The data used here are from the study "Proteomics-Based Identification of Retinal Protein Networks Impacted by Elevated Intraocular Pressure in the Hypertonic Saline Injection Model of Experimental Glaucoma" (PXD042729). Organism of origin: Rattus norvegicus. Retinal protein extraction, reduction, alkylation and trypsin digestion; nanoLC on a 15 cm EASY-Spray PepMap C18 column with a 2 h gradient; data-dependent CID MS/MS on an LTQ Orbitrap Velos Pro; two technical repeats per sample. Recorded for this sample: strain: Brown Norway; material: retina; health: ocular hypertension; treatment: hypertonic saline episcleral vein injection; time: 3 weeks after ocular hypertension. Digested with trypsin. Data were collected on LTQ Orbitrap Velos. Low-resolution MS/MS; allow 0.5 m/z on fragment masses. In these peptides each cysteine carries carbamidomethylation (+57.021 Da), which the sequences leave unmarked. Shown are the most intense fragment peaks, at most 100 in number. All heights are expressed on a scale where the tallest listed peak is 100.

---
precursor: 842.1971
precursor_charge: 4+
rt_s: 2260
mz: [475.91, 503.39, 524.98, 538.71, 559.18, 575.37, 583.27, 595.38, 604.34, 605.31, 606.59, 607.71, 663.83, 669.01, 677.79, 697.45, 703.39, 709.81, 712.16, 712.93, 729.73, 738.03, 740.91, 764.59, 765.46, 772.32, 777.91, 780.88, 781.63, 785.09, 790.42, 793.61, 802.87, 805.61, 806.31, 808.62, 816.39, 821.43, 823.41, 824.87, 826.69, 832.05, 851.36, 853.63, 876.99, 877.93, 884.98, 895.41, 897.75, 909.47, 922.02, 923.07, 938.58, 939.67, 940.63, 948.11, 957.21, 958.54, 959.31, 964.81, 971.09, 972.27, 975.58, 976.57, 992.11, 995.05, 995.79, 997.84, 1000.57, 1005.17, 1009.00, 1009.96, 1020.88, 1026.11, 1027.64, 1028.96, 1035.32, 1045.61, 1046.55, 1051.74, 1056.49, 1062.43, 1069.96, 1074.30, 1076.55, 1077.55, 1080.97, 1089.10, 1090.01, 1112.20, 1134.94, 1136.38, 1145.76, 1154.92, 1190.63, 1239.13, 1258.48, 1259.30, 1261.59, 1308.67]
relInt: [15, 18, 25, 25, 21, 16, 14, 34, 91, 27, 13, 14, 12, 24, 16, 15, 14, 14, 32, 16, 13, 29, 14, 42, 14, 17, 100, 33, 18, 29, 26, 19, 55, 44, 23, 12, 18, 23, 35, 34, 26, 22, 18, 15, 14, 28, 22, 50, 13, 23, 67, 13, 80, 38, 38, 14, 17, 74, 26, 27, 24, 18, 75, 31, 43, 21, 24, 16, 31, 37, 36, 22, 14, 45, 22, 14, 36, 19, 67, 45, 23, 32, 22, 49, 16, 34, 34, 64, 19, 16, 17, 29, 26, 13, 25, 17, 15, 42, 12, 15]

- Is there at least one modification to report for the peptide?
  The answer is no.

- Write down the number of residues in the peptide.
  It contains 31 residues.

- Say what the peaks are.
  503.39: b10^2+
538.71: b11^2+
604.34: y5
851.36: b8
895.41: y15^2+
938.58: y16^2+
958.54: y26^3+
995.05: y17^2+
1045.61: y18^2+
1076.55: b11
1089.10: y19^2+
1145.76: y20^2+
1258.48: y23^2+ or b13-H2O

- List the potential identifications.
  AADHVEDLPGALSTLSDLHAHKLRVDPVNFK
How sure: 99%